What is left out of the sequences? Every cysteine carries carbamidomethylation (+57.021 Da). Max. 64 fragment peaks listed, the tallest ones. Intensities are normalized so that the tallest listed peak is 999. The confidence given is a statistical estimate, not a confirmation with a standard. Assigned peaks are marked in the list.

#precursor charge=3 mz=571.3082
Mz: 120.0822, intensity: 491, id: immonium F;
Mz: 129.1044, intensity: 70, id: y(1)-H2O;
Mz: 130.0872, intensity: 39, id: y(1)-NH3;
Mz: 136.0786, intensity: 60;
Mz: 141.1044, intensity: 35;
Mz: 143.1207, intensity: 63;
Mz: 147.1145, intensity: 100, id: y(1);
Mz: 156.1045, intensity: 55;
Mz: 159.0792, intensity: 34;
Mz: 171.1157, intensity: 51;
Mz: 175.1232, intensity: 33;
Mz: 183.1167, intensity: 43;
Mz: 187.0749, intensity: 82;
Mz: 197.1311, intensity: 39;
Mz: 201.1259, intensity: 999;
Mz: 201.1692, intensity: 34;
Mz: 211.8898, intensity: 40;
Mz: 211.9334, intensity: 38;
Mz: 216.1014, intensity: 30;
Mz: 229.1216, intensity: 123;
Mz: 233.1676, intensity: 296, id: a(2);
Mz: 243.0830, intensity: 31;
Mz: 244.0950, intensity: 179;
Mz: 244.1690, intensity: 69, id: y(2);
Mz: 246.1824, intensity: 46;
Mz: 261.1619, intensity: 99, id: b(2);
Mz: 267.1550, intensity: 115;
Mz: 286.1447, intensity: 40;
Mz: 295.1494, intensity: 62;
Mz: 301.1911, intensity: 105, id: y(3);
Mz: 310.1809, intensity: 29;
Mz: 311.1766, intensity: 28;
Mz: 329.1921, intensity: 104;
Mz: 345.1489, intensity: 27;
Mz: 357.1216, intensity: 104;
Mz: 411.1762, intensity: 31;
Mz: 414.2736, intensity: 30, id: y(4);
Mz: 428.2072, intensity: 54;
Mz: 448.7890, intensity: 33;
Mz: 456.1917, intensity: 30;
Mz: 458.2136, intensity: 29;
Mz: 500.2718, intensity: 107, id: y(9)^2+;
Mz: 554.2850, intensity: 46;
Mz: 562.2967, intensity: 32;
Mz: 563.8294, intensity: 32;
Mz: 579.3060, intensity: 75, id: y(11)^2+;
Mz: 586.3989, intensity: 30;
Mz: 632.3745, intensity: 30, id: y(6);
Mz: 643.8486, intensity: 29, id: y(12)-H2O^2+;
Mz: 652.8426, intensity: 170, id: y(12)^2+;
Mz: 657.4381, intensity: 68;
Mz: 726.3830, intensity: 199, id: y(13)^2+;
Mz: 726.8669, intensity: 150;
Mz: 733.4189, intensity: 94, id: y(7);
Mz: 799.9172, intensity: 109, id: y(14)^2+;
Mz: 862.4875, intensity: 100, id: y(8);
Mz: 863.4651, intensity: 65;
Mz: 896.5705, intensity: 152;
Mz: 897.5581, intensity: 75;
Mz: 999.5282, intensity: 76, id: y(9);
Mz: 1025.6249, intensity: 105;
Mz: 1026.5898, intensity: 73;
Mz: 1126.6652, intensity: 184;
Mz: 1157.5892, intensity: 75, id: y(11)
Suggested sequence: IFFFGTHETAFLGPK, probability 99%
Modifications: none | Formula: C85H118N18O20 | Matched intensity: 39% | Cleavages seen: 12 of 14 | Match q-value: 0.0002 | Observed mass: 1710.903 Da | Peptide ends: one end was not made by the enzyme

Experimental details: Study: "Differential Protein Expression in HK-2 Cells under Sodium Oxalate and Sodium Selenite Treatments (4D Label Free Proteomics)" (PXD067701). Material from Homo sapiens was analysed. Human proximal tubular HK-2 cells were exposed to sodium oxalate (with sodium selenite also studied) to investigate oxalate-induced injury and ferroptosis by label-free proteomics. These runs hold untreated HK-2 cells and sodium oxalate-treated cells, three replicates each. enzyme=trypsin. Acquisition details: instrument Q Exactive, fragmentation HCD.